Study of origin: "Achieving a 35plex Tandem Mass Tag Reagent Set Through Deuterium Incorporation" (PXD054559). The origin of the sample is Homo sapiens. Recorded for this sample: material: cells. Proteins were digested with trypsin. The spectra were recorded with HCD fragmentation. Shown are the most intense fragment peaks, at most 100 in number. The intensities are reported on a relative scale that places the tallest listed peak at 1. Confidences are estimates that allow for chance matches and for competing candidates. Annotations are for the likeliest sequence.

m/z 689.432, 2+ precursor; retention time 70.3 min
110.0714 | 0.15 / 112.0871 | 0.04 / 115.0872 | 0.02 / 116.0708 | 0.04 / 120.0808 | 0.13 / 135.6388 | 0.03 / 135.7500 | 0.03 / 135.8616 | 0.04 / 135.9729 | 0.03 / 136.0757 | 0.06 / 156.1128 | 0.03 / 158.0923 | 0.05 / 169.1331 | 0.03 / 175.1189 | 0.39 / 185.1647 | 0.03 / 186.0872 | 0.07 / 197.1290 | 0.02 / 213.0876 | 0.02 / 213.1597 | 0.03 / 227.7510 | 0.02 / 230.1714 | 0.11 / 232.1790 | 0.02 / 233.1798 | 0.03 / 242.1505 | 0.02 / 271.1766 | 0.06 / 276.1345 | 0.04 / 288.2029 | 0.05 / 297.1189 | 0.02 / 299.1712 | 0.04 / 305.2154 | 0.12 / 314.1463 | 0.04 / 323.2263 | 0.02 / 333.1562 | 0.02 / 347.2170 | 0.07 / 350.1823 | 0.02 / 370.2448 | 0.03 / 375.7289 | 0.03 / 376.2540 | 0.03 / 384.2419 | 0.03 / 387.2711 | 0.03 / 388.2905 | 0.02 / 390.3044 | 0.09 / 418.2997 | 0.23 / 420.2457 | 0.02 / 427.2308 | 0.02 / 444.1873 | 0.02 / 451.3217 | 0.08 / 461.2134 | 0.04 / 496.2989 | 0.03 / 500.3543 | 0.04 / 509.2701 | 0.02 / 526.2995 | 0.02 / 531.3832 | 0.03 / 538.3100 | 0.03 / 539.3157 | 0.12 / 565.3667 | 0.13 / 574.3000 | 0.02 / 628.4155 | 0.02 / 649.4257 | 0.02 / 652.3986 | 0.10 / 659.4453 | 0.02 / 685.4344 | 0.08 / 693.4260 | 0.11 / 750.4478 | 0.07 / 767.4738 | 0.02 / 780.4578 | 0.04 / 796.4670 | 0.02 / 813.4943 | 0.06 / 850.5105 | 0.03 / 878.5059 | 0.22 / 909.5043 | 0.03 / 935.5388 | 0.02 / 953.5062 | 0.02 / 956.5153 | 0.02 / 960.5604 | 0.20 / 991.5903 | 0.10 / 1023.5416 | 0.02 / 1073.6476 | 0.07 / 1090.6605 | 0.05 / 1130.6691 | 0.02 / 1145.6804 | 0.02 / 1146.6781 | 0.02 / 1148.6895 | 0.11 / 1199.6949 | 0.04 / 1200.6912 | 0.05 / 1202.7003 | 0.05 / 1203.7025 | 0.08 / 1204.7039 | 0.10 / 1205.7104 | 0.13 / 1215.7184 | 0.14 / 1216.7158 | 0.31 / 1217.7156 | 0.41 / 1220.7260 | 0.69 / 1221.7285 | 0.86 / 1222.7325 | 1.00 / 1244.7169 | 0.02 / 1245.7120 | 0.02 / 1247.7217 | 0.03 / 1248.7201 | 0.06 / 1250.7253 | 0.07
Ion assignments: 175.1189 y1; 288.2029 y2; 387.2711 y3; 500.3543 y4; 628.4155 y5; 685.4344 y6; 813.4943 y7; 960.5604 y8; 418.2997 b1; 565.3667 b2; 693.4260 b3; 750.4478 b4; 878.5059 b5; 991.5903 b6; 1090.6605 b7; 158.0923 y1-NH3; 271.1766 y2-NH3; 370.2448 y3-NH3; 796.4670 y7-NH3; 390.3044 a1; 850.5105 a5; 299.1712 GQL internal; 314.1463 QGQ internal; 333.1562 FQG internal; 427.2308 QGQL internal; 461.2134 FQGQ internal; 112.0871 imm(R-NH3); 120.0808 imm(F); 305.2154 whole tag
Leading candidate: (+304.21)-LFQGQLVLR 0.99
Modified residues: a TMTpro tag on the N-terminus
Calculated monoisotopic mass: 1376.8465 Da
Share of listed intensity explained: 29%
Bond coverage: 8 of 8
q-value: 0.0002
From protein: Ubiquitin carboxyl-terminal hydrolase 1 (USP1, O94782)
Taxon: Homo sapiens
Observed mass: 1376.849 Da